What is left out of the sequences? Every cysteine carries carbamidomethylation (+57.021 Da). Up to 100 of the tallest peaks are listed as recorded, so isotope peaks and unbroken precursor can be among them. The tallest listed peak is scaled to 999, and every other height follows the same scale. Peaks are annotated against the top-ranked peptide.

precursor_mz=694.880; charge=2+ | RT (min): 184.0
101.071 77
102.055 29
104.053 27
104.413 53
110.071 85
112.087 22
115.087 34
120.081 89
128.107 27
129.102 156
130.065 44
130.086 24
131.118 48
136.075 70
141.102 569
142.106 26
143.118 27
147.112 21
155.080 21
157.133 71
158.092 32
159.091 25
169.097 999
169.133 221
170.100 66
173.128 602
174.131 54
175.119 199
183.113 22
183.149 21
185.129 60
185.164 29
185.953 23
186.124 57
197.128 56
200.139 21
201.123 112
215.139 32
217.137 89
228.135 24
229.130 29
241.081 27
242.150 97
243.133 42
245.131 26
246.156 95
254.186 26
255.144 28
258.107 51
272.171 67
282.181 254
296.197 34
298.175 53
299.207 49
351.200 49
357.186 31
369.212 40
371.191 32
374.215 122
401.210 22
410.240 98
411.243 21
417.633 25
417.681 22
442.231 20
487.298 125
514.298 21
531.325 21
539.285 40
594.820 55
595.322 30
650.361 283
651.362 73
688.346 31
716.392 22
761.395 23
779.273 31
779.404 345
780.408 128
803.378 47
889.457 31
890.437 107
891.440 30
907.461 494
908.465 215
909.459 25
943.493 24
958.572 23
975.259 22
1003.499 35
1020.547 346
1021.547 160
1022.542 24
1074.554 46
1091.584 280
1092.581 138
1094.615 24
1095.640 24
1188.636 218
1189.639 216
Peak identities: 169.097 = int PA, 173.128 = a2, 141.102 = int PA-CO, 907.461 = y7, 1020.547 = y8, 779.404 = y6, 650.361 = y5, 1091.584 = y9, 282.181 = int LPA, 1188.636 = y10, 1189.639 = y10 isotope, 908.465 = y7 isotope, 175.119 = y1, 1021.547 = y8 isotope, 1092.581 = y9 isotope, 780.408 = y6 isotope, 487.298 = y4, 374.215 = y3, 201.123 = b2, 890.437 = y7-NH3, 410.240 = int PALQ, 242.150 = int LQ, 246.156 = y2, 101.071 = imm. Q, 651.362 = y5 isotope, 157.133 = int AL-CO, 136.075 = imm. Y, 170.100 = int PA isotope, 185.129 = int AL, 594.820 = y10^2, 174.131 = a2 isotope, 298.175 = b3, 258.107 = int QE, 351.200 = b4-H2O, 1074.554 = y9-NH3, 539.285 = int PALQE, 369.212 = b4, 158.092 = y1-NH3, 371.191 = int LQE, 889.457 = y7-H2O, 357.186 = y3-NH3, 595.322 = y10^2 isotope, 891.440 = y7-NH3 isotope, 229.130 = y2-NH3, 102.055 = imm. E, 142.106 = int PA-CO isotope, 1022.542 = y8 2nd isotope, 761.395 = y6-H2O, 183.113 = b2-H2O, 112.087 = imm. R-NH3, 411.243 = int PALQ isotope, 442.231 = int ALQE
Proposed peptides:
  SLPALQEYLQAR (prob. 99%)
Modifications: none
Explained intensity: 79%
Bond coverage: 10 of 11
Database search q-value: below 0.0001
Source protein: Glyoxalase-like domain protein (L490_0933, A0ABR4RG90)
Order taken from the database: S1-L2

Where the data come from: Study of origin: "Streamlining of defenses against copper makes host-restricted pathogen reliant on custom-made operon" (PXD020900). Sample: Bordetella bronchiseptica. Recorded for this sample: material: cells; medium: Stainer-Scholte medium. Digestion was done with trypsin. Analysis was carried out on Q Exactive.